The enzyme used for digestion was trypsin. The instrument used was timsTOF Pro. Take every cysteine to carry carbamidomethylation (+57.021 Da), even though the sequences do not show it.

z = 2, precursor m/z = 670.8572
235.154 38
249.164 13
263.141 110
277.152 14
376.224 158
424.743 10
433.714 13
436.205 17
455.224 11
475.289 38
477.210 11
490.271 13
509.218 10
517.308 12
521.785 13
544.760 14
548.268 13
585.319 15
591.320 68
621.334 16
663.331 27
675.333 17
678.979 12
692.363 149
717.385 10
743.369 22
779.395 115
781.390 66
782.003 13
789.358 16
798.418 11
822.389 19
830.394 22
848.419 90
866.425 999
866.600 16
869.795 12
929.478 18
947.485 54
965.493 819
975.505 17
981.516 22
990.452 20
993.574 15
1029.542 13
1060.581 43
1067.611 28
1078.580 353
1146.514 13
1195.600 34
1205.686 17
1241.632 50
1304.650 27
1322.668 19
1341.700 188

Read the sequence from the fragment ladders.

The precursor sits at m/z 670.8572 with charge 2+, so the neutral mass is 1339.700 Da.

y series from the C-terminal end, starting value H2O + H+ (19.018):
y 490.271: +471.253 = unidentified residues
y 591.320: +101.049 = T
y 692.363: +101.043 = T
y 779.395: +87.032 = S
y 866.425: +87.030 = S
y 965.493: +99.068 = V
y 1078.580: +113.087 = L/I
y 1241.632: +163.052 = Y
Last y ion to MH+: 99.08 = V

For the b series, read from the N-terminus and start from a proton (1.007):
b2 263.141: +262.134 = maybe V + Y; order not shown
b3 376.224: +113.083 = L/I
b4 475.289: +99.065 = V

Sequence with mass gaps: VYLVSSTT<gap 471.253>. L = Leu or Ile.

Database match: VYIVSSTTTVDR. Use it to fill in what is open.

471.253 = TVDR (calculated 471.244)
Calculated mass 1339.698 Da; observed 1339.700 Da.

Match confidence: 99%
Assigned peaks:
263.141  b2
376.224  b3
433.714  y8++
475.289  b4
490.271  y4
591.320  y5
621.334  y11++
675.333  y6-NH3
692.363  y6
779.395  y7
848.419  y8-H2O
866.425  y8
947.485  y9-H2O
965.493  y9
1060.581  y10-H2O
1078.580  y10
1241.632  y11